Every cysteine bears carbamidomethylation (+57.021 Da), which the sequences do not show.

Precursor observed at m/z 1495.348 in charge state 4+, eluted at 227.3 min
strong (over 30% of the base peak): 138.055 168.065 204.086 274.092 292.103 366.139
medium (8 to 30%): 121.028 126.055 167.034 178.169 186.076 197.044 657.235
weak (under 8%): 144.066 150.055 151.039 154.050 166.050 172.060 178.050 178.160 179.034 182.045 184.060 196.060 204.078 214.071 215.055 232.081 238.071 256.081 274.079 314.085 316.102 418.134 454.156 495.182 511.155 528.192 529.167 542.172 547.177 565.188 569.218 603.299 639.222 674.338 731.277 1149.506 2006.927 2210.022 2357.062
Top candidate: unassigned
Neutral mass: 5977.363 Da

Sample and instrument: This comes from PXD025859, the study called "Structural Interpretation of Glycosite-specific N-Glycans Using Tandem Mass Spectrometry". Sample conditions: organism: Mus musculus; material: brain; treatment: untreated; extract: C18 desalting, MAX then HILIC glycopeptide enrichment. For digestion, trypsin was used. Instrument and fragmentation method: Orbitrap Fusion Lumos, HCD.